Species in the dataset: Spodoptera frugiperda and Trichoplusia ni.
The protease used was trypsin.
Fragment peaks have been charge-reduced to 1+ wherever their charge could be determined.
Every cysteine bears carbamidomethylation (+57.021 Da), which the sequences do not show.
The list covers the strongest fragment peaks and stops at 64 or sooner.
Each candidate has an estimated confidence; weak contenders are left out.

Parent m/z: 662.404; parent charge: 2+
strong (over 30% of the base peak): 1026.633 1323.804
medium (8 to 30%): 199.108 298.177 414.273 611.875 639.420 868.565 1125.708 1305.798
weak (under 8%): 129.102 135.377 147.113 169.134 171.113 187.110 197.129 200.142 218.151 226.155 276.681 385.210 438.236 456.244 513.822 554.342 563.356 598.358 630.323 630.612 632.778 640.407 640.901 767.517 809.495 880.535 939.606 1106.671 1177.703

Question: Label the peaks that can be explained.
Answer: [(129.102, "y1-H2O"), (147.113, "y1"), (169.134, "int(PV-CO)"), (171.113, "a2"), (187.110, "int(VS)"), (197.129, "int(PV)"), (199.108, "b2"), (200.142, "y2-H2O"), (218.151, "y2"), (226.155, "int(KP)"), (298.177, "b3"), (385.210, "b4"), (414.273, "y4"), (438.236, "b5-H2O"), (456.244, "b5"), (513.822, "y10^2"), (554.342, "y11-H2O^2"), (563.356, "y11^2"), (611.875, "y12^2"), (639.420, "y6"), (767.517, "y7"), (868.565, "y8"), (939.606, "y9"), (1026.633, "y10"), (1106.671, "b11"), (1125.708, "y11"), (1177.703, "b12"), (1323.804, "p")]

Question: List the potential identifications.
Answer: TPVSATKPKPVAK - 99%

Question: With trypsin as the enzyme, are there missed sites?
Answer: None were missed.

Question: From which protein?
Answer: Nucleolar protein dao-5 isoform X1 (LOC113495465, A0A7E5VNZ1, Trichoplusia ni), residues 430 to 442.

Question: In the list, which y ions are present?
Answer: y1, y2, y4, y6, y7, y8, y9, y10, y11 and y12.